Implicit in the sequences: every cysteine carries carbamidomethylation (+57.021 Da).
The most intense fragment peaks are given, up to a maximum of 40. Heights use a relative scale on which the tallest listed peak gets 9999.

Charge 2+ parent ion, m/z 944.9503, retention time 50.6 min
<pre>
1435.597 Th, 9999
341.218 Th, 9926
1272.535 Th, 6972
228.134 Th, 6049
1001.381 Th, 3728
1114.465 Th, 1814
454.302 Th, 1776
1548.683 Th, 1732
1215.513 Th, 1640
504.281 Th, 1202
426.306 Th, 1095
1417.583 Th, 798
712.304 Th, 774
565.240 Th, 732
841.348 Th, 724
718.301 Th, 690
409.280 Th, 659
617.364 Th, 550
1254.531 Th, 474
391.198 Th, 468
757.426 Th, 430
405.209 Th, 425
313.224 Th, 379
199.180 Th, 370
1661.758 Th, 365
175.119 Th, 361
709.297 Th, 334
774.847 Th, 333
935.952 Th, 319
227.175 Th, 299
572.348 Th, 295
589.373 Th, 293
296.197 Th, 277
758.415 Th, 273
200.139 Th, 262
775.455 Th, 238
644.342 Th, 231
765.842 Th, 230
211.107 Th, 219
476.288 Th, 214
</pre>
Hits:
1. INLIYGTICEFCTER, probability 99%
Matched intensity: 96%
Peak identities: 1435.597 is y11, 341.218 is b3, 1272.535 is y10, 228.134 is b2, 1001.381 is y7, 1114.465 is y8, 454.302 is b4, 1548.683 is y12, 1215.513 is y9, 504.281 is internal-NLIY, 426.306 is a4, 1417.583 is y11-H2O, 712.304 is y5, 565.240 is y4, 841.348 is y6, 718.301 is y11(2+), 617.364 is b5, 1254.531 is y10-H2O, 757.426 is b7-H2O, 405.209 is y3, 313.224 is a3, 199.180 is internal-LI-CO, 1661.758 is y13, 175.119 is y1, 709.297 is y11-H2O(2+), 774.847 is y12(2+), 935.952 is parent-H2O(2+), 227.175 is internal-LI, 589.373 is a5, 758.415 is b7-NH3, 200.139 is a2, 765.842 is y12-H2O(2+), 211.107 is b2-NH3

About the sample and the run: Recorded for this sample: run type: standard. Fragmentation used: HCD. Origin: chemical peptide synthesis.